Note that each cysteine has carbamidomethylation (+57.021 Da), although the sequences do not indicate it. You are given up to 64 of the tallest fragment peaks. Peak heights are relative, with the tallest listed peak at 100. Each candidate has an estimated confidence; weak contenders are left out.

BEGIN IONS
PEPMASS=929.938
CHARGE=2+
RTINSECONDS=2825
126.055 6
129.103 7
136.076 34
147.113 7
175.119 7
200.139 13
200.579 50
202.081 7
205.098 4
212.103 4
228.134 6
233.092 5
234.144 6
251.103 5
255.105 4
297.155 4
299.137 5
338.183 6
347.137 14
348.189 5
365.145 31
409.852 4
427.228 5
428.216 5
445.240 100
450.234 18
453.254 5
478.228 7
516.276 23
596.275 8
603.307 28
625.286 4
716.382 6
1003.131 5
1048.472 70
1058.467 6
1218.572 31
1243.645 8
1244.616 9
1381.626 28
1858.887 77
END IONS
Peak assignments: 147.113 -> y1; 234.144 -> y2; 348.189 -> y3; 445.240 -> y4; 516.276 -> y5; 603.307 -> y6; 716.382 -> y7; 1048.472 -> y10; 1218.572 -> y12; 1381.626 -> y13; 251.103 -> b2; 365.145 -> b3; 478.228 -> b4; 129.103 -> y1-H2O; 427.228 -> y4-H2O; 428.216 -> y4-NH3; 233.092 -> b2-H2O; 347.137 -> b3-H2O; 450.234 -> a4; 200.139 -> int(NI-CO); 202.081 -> int(SN); 212.103 -> int(PN); 228.134 -> int(NI); 299.137 -> int(PNS); 136.076 -> immonium Y
Best match: YSNIYGIGDCISAPNSK - 99%
Elemental formula: C80H123N21O28S | Theoretical neutral mass: 1857.8567 Da | Explained intensity: 69% | Cleavages seen: 12 of 16 | Protein's organism: Apis mellifera | Observed mass: 1857.861 Da | Stretches of unproven order: Y1-S2, G6-I7, G8-C10

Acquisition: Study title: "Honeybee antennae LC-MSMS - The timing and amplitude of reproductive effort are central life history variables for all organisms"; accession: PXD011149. Derived from Apis mellifera. The protease here was trypsin. Analysis was carried out on Q Exactive.